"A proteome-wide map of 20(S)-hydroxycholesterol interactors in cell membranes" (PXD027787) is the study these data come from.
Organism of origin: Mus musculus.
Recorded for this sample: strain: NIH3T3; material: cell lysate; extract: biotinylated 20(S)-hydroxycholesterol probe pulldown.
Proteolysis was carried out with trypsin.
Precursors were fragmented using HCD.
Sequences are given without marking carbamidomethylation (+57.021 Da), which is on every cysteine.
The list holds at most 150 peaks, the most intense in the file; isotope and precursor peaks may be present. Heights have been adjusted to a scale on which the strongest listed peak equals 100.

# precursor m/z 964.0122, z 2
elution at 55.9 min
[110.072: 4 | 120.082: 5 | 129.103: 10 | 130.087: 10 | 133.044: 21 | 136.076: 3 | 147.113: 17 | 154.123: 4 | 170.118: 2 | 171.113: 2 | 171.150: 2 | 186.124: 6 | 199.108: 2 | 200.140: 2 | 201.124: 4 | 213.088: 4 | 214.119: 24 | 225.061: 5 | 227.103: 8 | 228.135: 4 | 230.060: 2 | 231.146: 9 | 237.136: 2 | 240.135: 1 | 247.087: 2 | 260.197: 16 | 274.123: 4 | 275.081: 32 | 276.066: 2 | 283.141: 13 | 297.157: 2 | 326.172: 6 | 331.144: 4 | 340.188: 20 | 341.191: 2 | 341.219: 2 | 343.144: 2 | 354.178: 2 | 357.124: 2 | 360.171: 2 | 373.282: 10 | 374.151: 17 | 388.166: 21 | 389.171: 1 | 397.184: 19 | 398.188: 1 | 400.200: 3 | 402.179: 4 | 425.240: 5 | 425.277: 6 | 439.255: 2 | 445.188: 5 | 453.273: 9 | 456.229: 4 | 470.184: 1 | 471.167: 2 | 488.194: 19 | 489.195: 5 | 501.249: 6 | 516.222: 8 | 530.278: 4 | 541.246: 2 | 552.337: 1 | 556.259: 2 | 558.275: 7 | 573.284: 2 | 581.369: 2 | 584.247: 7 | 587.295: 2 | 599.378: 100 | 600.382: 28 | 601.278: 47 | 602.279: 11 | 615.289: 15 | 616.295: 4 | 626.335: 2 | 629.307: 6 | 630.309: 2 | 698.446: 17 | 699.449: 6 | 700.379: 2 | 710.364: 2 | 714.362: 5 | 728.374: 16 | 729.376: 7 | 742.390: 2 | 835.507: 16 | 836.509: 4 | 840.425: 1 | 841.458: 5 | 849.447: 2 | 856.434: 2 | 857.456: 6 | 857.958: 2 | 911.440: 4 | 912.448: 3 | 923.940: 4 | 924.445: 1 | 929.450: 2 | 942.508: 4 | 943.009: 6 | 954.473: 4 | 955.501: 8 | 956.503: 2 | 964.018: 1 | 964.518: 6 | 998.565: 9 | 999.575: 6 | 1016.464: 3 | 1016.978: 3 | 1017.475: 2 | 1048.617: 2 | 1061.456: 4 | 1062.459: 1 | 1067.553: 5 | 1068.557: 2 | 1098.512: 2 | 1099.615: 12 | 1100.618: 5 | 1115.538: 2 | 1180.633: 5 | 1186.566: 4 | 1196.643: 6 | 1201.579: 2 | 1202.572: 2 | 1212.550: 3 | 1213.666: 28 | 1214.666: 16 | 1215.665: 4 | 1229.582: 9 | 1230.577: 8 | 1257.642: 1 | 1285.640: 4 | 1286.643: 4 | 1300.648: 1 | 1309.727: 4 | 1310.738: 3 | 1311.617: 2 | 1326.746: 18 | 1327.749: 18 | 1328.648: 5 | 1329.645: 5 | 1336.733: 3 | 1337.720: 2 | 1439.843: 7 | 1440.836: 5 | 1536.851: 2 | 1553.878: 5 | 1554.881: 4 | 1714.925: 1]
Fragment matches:
| m/z | ion |
|---|---|
| 147.113 | y1 +K |
| 260.197 | y2 +I |
| 373.282 | y3 +L |
| 599.378 | y5 +PE |
| 698.446 | y6 +V |
| 835.507 | y7 +H |
| 998.565 | y8 +Y |
| 1099.615 | y9 +T |
| 1213.666 | y10 +N |
| 1326.746 | y11 +L |
| 1553.878 | y13 +NL |
| 857.456 | y14^2 +C |
| 214.119 | b2 +(carb)-GI |
| 374.151 | b3 +C |
| 488.194 | b4 +N |
| 601.278 | b5 +L |
| 714.362 | b6 +L |
| 929.450 | b8 +NT |
| 1229.582 | b10 +YH |
| 615.289 | b10^2 |
| 1328.648 | b11 +V |
| 129.103 | y1-H2O |
| 130.087 | y1-NH3 |
| 581.369 | y5-H2O |
| 1196.643 | y10-NH3 |
| 1309.727 | y11-NH3 |
| 1536.851 | y13-NH3 |
| 470.184 | b4-H2O |
| 471.167 | b4-NH3 |
| 584.247 | b5-NH3 |
| 911.440 | b8-H2O |
| 1212.550 | b10-NH3 |
| 1311.617 | b11-NH3 |
| 186.124 | a2 |
| 573.284 | a5 |
| 1201.579 | a10 |
| 1300.648 | a11 |
| 955.501 | parent-NH3^2 |
| 964.018 | parent^2 |
| 199.108 | internal-PE-CO |
| 200.140 | internal-NL-CO |
| 227.103 | internal-PE |
| 228.135 | internal-NL |
| 237.136 | internal-HV |
| 247.087 | internal-CN-CO |
| 274.123 | internal-IC |
| 275.081 | internal-CN |
| 326.172 | internal-VPE |
| 340.188 | internal-PEL |
| 341.219 | internal-NLL |
| 388.166 | internal-ICN |
| 400.200 | internal-YHV |
| 402.179 | internal-TYH |
| 439.255 | internal-VPEL |
| 453.273 | internal-PELI |
| 501.249 | internal-ICNL |
| 516.222 | internal-NTYH |
| 110.072 | imm(H) |
| 133.044 | imm(C(cam)) |
| 136.076 | imm(Y) |
| 341.191 | internal-PEL 13C |
| 389.171 | internal-ICN 13C |
| 489.195 | b4 13C |
| 600.382 | y5 13C |
| 602.279 | b5 13C |
| 699.449 | y6 13C |
| 836.509 | y7 13C |
| 857.958 | y14^2 13C |
| 912.448 | b8-H2O 13C |
| 999.575 | y8 13C |
| 1100.618 | y9 13C |
| 1214.666 | y10 13C |
| 1215.665 | y10 13C2 |
| 1230.577 | b10 13C |
| 1310.738 | y11-NH3 13C |
| 1327.749 | y11 13C |
| 1329.645 | b11 13C |
| 1554.881 | y13 13C |
Call: (carb)-GICNLLNTYHVPELIK, probability 0.85
Modifications: carbamylation on the N-terminus; Mass error: +3.4 ppm; Matched intensity: 74%; Organism: Mus musculus; Measured neutral mass: 1926.010 Da; Order taken from the database: G1-I2, P12-E13